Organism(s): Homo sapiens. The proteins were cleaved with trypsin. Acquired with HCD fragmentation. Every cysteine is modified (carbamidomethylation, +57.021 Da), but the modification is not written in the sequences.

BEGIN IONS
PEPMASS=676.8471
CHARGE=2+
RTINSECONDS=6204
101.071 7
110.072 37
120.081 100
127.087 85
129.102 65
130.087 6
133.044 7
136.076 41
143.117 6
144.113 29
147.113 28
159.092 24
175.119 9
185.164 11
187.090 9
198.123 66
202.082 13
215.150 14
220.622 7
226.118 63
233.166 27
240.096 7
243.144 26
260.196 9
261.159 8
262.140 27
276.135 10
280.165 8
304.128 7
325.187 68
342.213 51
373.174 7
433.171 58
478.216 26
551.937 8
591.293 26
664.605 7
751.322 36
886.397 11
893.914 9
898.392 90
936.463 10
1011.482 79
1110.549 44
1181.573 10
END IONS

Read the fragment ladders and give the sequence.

With m/z 676.8471 and charge 2+, the precursor has a neutral mass of 1351.680 Da.

In the y series, reading runs from the C-terminus and begins at water plus a proton (19.018):
y1 147.113: +128.095 = K
y2 262.140: +115.027 = D
y4 478.216: +216.076 = possibly D + T, or E + S (order not shown)
y5 591.293: +113.077 = L/I
y6 751.322: +160.029 = C(+57.02)
y7 898.392: +147.070 = F
y8 1011.482: +113.090 = L/I
y9 1110.549: +99.067 = V
y10 1181.573: +71.024 = A
Whole peptide (MH+) minus the last y ion: 171.11 = K with the terminal +43.01

b fragments, read from the N-terminus, starting with one proton (1.007):
b2 243.144: +242.137 = possibly E + L/I, or K + N (order not shown)
b3 342.213: +99.069 = V

Putting the steps together: [Carbamyl]-KAVLFCL[gap 216.076]DK. This is not a full sequence. Leu and Ile weigh the same, so both are written L.

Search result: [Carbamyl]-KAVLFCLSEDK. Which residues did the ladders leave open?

216.076 = SE (calculated 216.075)
The peptide's calculated mass is 1351.681 Da.

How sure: almost certain, 99%
Fragment ions: 147.113 is y1 | 262.140 is y2 | 478.216 is y4 | 591.293 is y5 | 751.322 is y6 | 898.392 is y7 | 1011.482 is y8 | 1110.549 is y9 | 1181.573 is y10 | 243.144 is b2 | 342.213 is b3 | 129.102 is y1-H2O | 130.087 is y1-NH3 | 373.174 is y3-H2O | 226.118 is b2-NH3 | 325.187 is b3-NH3 | 144.113 is a1 | 215.150 is a2 | 233.166 is internal LF-CO | 261.159 is internal LF | 120.081 is Imm-F | 133.044 is Imm-C(cam)